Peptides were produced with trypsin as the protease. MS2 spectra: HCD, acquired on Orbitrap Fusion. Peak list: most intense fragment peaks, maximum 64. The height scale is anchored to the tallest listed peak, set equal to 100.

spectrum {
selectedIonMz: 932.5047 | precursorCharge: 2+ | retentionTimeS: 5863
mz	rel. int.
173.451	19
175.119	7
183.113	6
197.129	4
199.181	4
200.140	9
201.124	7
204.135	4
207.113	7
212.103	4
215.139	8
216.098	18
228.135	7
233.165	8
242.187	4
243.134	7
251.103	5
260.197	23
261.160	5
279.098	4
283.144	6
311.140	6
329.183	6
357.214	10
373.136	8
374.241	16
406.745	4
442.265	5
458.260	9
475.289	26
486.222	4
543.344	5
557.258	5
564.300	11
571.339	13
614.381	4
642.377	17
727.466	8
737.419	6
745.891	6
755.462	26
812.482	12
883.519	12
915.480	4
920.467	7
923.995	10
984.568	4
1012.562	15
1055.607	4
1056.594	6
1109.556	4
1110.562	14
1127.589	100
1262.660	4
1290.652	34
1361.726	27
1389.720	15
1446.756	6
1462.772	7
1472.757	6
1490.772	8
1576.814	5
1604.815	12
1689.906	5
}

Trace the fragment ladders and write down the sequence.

A precursor at m/z 932.5047 with charge 2+ means a neutral mass of 1862.995 Da.

y series (read from the C-terminus; start 19.018, water plus a proton):
y2 260.197: +241.179 = a gap (could be K + L/I, in either order)
y3 374.241: +114.044 = N
y4 475.289: +101.048 = T
y6 737.419: +262.130 = a gap (could be V + Y, in either order)
y ion 1109.556: +372.137 = a gap of unknown composition
Step from the final y ion to the whole peptide (MH+): 754.45 = a gap of unknown composition

Series: b; read from: N-terminus; start: a proton (1.007):
b ion 458.260: +457.253 = a gap of unknown composition
b ion 571.339: +113.079 = L/I
b ion 642.377: +71.038 = A
b ion 755.462: +113.085 = L/I
b ion 812.482: +57.020 = G
b ion 883.519: +71.037 = A
b ion 1012.562: +129.043 = E
b ion 1127.589: +115.027 = D
b ion 1290.652: +163.063 = Y
b ion 1389.720: +99.068 = V
b ion 1490.772: +101.052 = T
b ion 1604.815: +114.043 = N
Remaining mass between the last b ion and MH+ - H2O: 241.18 = a gap (could be K + L/I, in either order)

Partial sequence: <457.253>LALGAEDYVTN<241.179>. L stands for leucine or isoleucine, which have the same mass.

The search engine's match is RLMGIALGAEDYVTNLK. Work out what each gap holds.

457.253 = RLMG (calculated 457.247)
241.179 = LK (calculated 241.179)
Total: 1862.992 Da calculated, 1862.995 Da from the precursor.

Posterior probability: 99%
Ions assigned: 183.113 VT-H2O internal | 200.140 NL-CO internal | 201.124 VT internal | 216.098 TN internal | 228.135 NL internal | 242.187 y2-H2O | 251.103 DY-CO internal | 260.197 y2 | 279.098 DY internal | 329.183 TNL internal | 357.214 y3-NH3 | 373.136 GAED internal | 374.241 y3 | 406.745 b8²⁺ | 442.265 b9²⁺ | 458.260 b4 | 475.289 y4 | 543.344 a5 | 564.300 b11²⁺ | 571.339 b5 | 614.381 a6 | 642.377 b6 | 727.466 a7 | 737.419 y6 | 745.891 b14²⁺ | 755.462 b7 | 812.482 b8 | 883.519 b9 | 923.995 precursor-NH3²⁺ | 984.568 a10 | 1012.562 b10 | 1109.556 y10 | 1110.562 b11-NH3 | 1127.589 b11 | 1262.660 a12 | 1290.652 b12 | 1361.726 a13 | 1389.720 b13 | 1446.756 y14-NH3 | 1462.772 a14 | 1472.757 b14-H2O | 1490.772 b14 | 1576.814 y15-H2O | 1604.815 b15 | 1689.906 y16-H2O